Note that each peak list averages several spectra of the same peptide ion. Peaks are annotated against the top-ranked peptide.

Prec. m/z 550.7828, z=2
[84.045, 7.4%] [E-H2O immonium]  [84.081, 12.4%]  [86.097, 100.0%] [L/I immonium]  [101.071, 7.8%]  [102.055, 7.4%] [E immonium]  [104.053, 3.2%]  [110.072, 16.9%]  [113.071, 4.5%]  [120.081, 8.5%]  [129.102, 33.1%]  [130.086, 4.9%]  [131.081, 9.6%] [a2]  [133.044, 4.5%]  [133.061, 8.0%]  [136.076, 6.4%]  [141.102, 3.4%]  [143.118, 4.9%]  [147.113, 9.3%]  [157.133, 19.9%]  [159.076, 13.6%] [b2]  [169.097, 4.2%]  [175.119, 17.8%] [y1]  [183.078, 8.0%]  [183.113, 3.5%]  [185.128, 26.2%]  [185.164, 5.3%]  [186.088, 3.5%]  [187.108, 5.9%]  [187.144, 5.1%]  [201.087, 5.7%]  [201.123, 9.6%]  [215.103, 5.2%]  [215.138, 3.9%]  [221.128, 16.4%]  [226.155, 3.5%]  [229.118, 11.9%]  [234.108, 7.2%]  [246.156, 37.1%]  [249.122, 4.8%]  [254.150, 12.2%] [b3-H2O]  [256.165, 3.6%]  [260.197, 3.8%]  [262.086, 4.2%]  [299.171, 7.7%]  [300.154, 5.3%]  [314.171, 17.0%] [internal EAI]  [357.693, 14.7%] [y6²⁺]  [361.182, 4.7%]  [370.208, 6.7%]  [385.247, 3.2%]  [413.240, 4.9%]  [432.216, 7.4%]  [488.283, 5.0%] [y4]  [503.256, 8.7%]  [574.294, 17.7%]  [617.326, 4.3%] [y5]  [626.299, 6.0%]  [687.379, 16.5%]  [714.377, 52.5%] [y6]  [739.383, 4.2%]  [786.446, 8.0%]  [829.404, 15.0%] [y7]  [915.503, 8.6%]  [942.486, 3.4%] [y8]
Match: GTIDPEEAIR
Conf.: 0.99
Mods: none; Theoretical neutral mass: 1099.5510 Da; Source protein: DNA-directed RNA polymerase subunit alpha (rpoA, P0A7Z4); Organism: Escherichia coli; Residues whose order the peaks leave open: G1-T2, E7-I9

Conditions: Taxonomy: Escherichia coli. Fragmentation was done with HCD.